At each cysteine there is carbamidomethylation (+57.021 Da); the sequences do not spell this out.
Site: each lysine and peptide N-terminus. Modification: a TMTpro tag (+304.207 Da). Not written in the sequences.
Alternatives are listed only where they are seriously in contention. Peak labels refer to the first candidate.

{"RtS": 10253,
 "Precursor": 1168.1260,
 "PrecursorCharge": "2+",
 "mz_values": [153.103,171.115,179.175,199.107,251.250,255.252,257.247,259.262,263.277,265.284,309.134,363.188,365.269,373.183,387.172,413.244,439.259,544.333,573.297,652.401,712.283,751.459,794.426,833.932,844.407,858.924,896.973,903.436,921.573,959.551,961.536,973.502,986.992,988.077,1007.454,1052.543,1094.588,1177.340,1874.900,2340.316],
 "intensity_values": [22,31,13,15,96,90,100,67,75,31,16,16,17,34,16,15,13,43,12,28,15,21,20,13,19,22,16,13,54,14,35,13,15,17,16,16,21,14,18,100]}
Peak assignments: {"y5": 544.33, "b3": 652.40, "b4": 751.46, "b6": 921.57}
Putative peptide: FSLVGIGGQDLNDGNPTLTL
Posterior probability: 60%

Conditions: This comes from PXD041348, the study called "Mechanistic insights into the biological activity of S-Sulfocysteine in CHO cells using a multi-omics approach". The sample was obtained from Cricetulus griseus. Sample conditions: run type: fraction series; strain: CHO-K1 GS; material: cells; extract: tryptic peptides, high pH reversed-phase fraction; fraction: fraction 3. Protein cleavage by trypsin. The instrument used was timsTOF Pro.